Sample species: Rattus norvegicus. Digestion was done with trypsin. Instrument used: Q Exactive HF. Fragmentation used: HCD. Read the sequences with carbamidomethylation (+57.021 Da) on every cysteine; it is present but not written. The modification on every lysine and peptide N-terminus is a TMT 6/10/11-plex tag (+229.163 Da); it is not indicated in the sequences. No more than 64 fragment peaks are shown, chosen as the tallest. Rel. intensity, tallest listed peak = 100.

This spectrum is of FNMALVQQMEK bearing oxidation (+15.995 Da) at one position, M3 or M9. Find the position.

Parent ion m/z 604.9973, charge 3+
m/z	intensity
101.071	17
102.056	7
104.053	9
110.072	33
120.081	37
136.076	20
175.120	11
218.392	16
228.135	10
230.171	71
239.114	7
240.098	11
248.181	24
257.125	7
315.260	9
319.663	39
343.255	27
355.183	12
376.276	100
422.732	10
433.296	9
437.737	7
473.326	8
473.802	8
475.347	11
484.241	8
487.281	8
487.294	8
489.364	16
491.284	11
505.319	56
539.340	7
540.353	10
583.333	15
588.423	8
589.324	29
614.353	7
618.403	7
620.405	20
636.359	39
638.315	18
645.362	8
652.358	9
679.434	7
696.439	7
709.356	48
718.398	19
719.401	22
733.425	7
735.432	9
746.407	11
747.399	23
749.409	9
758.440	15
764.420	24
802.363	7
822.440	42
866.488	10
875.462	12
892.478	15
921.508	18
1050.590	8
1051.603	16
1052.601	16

With the modification on M3 there is a fit to y3+ at 636.359, b4+ at 709.356 and b5+ at 822.440; with it on M9 there is not. The site of modification is M3; the peptide is FNM(+15.99)ALVQQMEK.

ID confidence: confident
Fragment assignments: 376.276 = y1+, 230.171 = intact tag, 505.319 = y2+, 709.356 = b4+, 822.440 = b5+, 636.359 = y3+, 120.081 = immonium F, 764.420 = y4+, 747.399 = y4-NH3+, 638.315 = b3+, 921.508 = b6+, 101.071 = immonium Q, 892.478 = y5+, 758.440 = b5-CH4SO+, 491.284 = b2+, 746.407 = y4-H2O+, 228.135 = int(VQ), 104.053 = immonium M, 645.362 = b4-CH4SO+, 102.056 = immonium E, 437.737 = y5-H2O++, 257.125 = int(QQ)